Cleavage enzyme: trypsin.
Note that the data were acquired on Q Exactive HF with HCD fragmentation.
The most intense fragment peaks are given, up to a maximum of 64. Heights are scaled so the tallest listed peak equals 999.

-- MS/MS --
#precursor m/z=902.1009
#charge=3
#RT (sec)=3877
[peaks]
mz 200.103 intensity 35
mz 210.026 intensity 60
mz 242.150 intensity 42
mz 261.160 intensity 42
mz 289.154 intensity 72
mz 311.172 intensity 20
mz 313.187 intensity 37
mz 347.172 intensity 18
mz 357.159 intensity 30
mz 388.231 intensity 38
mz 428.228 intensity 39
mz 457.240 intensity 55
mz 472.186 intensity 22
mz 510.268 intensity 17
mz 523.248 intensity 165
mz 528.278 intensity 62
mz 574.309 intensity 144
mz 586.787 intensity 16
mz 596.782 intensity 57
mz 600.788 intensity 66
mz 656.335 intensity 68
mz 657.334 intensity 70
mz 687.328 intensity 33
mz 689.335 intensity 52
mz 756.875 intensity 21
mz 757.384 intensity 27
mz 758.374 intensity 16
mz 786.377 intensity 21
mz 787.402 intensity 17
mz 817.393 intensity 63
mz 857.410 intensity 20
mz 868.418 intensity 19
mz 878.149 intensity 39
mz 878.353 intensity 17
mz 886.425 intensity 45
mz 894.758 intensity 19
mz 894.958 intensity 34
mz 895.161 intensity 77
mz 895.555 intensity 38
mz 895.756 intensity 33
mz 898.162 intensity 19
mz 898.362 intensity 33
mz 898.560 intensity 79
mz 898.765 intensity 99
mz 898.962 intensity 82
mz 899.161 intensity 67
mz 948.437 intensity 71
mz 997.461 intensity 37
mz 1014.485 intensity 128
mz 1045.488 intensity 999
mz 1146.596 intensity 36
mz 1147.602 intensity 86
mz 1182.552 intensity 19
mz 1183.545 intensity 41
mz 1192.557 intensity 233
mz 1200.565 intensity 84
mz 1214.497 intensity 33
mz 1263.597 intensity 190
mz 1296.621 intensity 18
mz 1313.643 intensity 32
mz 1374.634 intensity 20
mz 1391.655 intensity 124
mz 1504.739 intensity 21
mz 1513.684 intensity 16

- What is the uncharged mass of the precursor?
  Computed: 2703.281 Da. Method: (m/z − 1.00728) × 3.

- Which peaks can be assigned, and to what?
  y4 388.231
y5 +W 574.309
y6 +D 689.335
y7 +Q 817.393
y8 +M 948.437
y9 +P 1045.488
y9^2+ 523.248
y10 +F 1192.557
y10^2+ 596.782
y11 +A 1263.597
y12 +Q 1391.655
y13 +L 1504.739
b4 457.240
b5 +A 528.278
b6 +Q 656.335
b7 +T 757.384
b8 +E 886.425
b9 +Q 1014.485
b10 +W 1200.565
b11 +L 1313.643
y12-NH3 1374.634
y12-H2O^2+ 687.328
b3-H2O 311.172
b5-H2O 510.268
b8-H2O 868.418
b9-NH3 997.461
b10-H2O 1182.552
b10-NH3 1183.545
b11-NH3 1296.621
QA internal 200.103
LQ internal 242.150
LQA internal 313.187
QAF internal 347.172
PMQ internal 357.159
QWL internal 428.228
PMQD internal 472.186

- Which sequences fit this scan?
  #1 LSQQAQTEQWLQAFPMQDWVGGR	99%